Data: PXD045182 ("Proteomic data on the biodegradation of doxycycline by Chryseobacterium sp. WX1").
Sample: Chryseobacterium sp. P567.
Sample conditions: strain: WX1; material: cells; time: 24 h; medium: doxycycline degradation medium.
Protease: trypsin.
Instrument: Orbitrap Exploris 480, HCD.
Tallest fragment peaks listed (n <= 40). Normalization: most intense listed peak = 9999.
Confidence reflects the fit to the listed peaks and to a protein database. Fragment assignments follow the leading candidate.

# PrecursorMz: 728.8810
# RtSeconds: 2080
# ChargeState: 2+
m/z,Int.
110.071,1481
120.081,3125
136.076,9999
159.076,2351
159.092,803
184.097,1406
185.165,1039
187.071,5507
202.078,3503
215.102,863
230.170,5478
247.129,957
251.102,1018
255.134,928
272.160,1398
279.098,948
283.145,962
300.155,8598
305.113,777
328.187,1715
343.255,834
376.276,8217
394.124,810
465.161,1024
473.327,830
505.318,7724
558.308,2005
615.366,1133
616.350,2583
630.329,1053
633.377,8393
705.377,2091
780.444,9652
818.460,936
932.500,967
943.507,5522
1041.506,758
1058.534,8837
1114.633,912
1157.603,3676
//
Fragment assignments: 376.276 is y1 +K(tmt), 505.318 is y2 +E, 633.377 is y3 +Q, 780.444 is y4 +F, 943.507 is y5 +Y, 1058.534 is y6 +D, 1157.603 is y7 +V, 187.071 is b2 +DA, 300.155 is b3 +I, 615.366 is y3-18, 616.350 is y3-17, 1041.506 is y6-17, 159.076 is a2, 272.160 is a3, 215.102 is int. VD, 251.102 is int. DY-28, 279.098 is int. DY, 328.187 is int. IVD, 120.081 is F immonium, 136.076 is Y immonium, 230.170 is tag ion
Potential peptides:
1. DAIVDYFQEK(tmt) 99%
Formula: C64[13C]4H102N13[15N]O21
Calculated monoisotopic mass: 1455.7449 Da
Mass error: +1.8 ppm
Cleavages seen: 8 of 9
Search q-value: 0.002
Neutral mass: 1455.747 Da
Residues the ladder does not order: D1-A2